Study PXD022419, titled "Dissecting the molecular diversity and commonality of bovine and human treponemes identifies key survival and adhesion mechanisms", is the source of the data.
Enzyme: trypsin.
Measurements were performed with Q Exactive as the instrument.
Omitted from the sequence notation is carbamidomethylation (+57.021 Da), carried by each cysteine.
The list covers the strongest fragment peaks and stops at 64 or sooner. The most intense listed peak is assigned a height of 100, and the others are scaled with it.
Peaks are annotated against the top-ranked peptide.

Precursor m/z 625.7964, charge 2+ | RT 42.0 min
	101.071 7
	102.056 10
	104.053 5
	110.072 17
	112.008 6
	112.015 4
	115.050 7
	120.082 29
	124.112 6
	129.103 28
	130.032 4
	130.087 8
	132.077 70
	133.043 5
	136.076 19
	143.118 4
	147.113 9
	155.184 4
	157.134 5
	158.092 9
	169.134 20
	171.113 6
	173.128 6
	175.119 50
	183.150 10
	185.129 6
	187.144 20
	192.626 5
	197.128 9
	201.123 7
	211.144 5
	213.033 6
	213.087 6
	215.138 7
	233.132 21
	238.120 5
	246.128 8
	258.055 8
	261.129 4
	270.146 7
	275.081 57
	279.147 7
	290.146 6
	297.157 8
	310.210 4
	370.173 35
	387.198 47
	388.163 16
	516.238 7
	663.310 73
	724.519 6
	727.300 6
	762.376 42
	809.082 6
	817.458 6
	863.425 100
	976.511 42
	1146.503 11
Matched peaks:
175.119	y1
290.146	y2
387.198	y3
516.238	y4
663.310	y5
762.376	y6
863.425	y7
976.511	y8
275.081	b2
388.163	b3
158.092	y1-NH3
370.173	y3-NH3
258.055	b2-NH3
173.128	int. TV-CO
187.144	int. LT-CO
197.128	int. LT-H2O
201.123	int. TV
213.087	int. PD
215.138	int. LT
102.056	E immonium
120.082	F immonium
133.043	C(cam) immonium
Rank 1: NCLTVFEPDR
Estimated confidence: 99%
Modified residues: only the fixed ones | Chemical formula: C53H83N15O18S | Error: +1.7 ppm | Cleavages seen: 8 of 9 | Observed mass: 1249.578 Da | Order not fixed by the main ion series: N1-C2